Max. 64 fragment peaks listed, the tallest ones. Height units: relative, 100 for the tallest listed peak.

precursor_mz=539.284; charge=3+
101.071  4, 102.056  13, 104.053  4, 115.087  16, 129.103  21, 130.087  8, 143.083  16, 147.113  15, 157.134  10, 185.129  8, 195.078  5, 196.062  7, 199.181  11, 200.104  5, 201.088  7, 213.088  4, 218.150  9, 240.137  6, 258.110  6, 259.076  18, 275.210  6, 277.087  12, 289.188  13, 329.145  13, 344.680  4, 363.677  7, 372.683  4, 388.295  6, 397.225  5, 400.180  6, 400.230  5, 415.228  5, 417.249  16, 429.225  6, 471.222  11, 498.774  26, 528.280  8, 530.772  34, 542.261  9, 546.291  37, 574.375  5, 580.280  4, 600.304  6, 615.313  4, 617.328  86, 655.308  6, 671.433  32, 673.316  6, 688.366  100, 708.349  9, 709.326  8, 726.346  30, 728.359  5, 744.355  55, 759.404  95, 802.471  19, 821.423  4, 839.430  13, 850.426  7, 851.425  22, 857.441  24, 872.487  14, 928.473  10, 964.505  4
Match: EKAQESALAAAEQAAK
Reliability: secure, 99%
Formula: C67H114N20O26
Calculated mass: 1614.8213 Da
Intensity explained: 70%
Backbone bonds with an ion: 10 of 15
From protein: Methylenetetrahydrofolate reductase (DEACI_0514, A0A8S0X389)
Position in protein: 29-44
Protein's organism: Acididesulfobacillus acetoxydans
Observed mass: 1614.830 Da
Residues the ladder does not order: E1-S6
Peak identities:
101.071	imm. Q
102.056	a1
115.087	int(AA-CO)
129.103	y1-H2O
130.087	y1-NH3
143.083	int(AA)
147.113	y1
157.134	int(AL-CO)
185.129	int(AL)
200.104	int(AQ)
201.088	int(AE)
218.150	y2
240.137	b2-H2O
258.110	int(QE)
289.188	y3
329.145	int(AQE)
363.677	b7-H2O(2+)
372.683	b7(2+)
417.249	y4
429.225	b8(2+)
528.280	y5-H2O
546.291	y5
600.304	b12(2+)
617.328	y6
655.308	b6-H2O
673.316	b6
688.366	y7
726.346	b7-H2O
744.355	b7
759.404	y8
839.430	b8-H2O
857.441	b8
872.487	y9
928.473	b9

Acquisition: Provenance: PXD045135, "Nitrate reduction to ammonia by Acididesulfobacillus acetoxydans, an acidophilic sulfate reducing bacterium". In terms of species, the sample is from Acididesulfobacillus acetoxydans. The peptides result from digestion with trypsin. MS/MS on Orbitrap Exploris 480, fragmentation by HCD.